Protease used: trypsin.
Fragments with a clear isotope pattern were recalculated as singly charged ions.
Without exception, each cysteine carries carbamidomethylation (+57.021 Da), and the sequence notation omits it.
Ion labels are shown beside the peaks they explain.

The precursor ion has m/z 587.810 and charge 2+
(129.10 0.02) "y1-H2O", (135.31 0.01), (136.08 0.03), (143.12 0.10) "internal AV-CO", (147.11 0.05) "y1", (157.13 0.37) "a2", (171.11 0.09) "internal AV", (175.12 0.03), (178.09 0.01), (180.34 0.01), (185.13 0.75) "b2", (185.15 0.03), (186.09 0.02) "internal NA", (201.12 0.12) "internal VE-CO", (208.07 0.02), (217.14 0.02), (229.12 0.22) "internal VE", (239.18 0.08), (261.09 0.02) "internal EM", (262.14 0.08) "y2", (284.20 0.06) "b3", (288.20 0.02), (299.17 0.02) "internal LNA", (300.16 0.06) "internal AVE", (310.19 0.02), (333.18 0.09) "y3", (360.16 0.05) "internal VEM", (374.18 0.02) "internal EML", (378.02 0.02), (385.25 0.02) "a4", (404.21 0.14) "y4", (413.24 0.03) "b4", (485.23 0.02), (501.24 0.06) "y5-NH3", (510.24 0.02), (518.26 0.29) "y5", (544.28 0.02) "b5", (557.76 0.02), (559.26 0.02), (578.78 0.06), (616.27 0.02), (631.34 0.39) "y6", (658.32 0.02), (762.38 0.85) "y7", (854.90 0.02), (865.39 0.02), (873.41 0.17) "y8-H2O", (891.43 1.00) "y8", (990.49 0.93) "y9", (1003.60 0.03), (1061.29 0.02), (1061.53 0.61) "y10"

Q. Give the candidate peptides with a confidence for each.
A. IAVEMLNAADK
Confidence in the match: 99%
Other contenders: none in contention

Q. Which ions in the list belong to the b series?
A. b2, b3, b4 and b5.

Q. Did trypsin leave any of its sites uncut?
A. No.